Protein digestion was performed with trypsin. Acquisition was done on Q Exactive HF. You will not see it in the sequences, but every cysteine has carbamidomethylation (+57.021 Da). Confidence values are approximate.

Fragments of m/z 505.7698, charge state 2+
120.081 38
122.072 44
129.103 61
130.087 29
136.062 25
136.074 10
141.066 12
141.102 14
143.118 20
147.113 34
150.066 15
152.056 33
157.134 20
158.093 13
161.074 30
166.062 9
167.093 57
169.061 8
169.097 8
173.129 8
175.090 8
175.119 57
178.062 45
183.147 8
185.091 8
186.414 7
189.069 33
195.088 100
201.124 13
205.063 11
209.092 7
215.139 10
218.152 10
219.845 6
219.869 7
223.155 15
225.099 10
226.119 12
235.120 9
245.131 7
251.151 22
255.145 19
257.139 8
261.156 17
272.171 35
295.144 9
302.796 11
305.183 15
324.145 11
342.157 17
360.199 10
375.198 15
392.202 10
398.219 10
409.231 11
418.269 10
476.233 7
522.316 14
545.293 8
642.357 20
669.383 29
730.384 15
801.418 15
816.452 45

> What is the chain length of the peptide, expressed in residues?
Residues: 8.

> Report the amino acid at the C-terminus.
Residue: arginine (R).

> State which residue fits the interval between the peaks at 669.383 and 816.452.
The gap comes to 147.069. The residue that fits is phenylalanine (F), residue mass 147.068.

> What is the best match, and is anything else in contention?
GHFFIHPR
Reliability: 99%
Close rivals: none in contention

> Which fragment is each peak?
195.088 is b2, 167.093 is a2, 175.119 is y1, 816.452 is y6, 120.081 is F immonium, 272.171 is y2, 669.383 is y5, 255.145 is y2-NH3, 342.157 is b3, 522.316 is y4, 158.093 is y1-NH3, 409.231 is y3, 324.145 is b3-H2O, 392.202 is y3-NH3, 398.219 is int FIH

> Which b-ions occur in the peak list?
b2 and b3.

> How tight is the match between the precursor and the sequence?
+0.4 ppm, based on a calculated m/z of 505.7696.

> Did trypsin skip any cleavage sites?
No missed cleavages.

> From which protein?
Glutamate/gamma-aminobutyrate antiporter (gadC, B4EWN6, Proteus mirabilis), residues 489 to 496.